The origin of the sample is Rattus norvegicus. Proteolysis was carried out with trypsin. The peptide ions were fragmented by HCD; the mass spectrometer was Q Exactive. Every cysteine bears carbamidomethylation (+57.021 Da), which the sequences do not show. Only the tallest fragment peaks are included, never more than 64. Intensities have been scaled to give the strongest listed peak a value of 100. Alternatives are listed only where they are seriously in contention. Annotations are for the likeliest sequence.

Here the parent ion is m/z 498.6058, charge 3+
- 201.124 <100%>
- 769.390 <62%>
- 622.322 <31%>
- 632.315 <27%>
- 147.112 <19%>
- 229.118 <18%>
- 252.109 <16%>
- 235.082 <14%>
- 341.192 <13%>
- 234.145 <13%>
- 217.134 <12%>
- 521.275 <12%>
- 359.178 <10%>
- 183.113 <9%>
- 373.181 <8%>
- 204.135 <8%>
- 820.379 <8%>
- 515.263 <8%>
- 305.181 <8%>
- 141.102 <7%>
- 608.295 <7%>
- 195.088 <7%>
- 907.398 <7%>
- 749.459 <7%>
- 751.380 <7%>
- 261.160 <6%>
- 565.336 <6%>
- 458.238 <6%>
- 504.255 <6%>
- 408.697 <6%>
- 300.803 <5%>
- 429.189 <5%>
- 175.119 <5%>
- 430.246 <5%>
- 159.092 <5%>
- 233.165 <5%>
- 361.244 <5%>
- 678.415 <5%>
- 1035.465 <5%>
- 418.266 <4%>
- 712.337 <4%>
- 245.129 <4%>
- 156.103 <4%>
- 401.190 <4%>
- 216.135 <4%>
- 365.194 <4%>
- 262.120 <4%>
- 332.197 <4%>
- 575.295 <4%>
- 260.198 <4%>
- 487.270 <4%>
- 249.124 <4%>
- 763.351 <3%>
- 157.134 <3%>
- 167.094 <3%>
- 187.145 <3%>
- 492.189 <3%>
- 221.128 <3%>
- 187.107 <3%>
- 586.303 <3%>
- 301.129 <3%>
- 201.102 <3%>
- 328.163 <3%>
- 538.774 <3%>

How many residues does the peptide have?
A total of 13 residues.

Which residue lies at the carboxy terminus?
K (lysine).

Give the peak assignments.
y1 147.112, y2 234.145, y3 305.181, y4 418.266, y5 565.336, y6 678.415, y7 749.459, b2 252.109, b3 365.194, b5 608.295, b6^2 373.181, b7^2 408.697, b9^2 538.774, y2-18 216.135, y4-17^2 201.124, b2-17 235.082, b10-18^2 586.303, b11-17^2 622.322, internal GH-28 167.094, internal GH 195.088, internal LF-28 233.165, internal LF 261.160, internal ALF 332.197, W immonium 159.092

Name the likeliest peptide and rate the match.
NHLWGHALFLASK - 99%

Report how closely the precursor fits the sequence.
The theoretical value, m/z 498.6052, yields a relative error of +1.1 ppm.

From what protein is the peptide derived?
Protein transport protein Sec16B (Sec16b, Q75N33), residues 456 to 468 (shared; other genes: 1).

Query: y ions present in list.
y1, y2, y3, y4, y5, y6 and y7.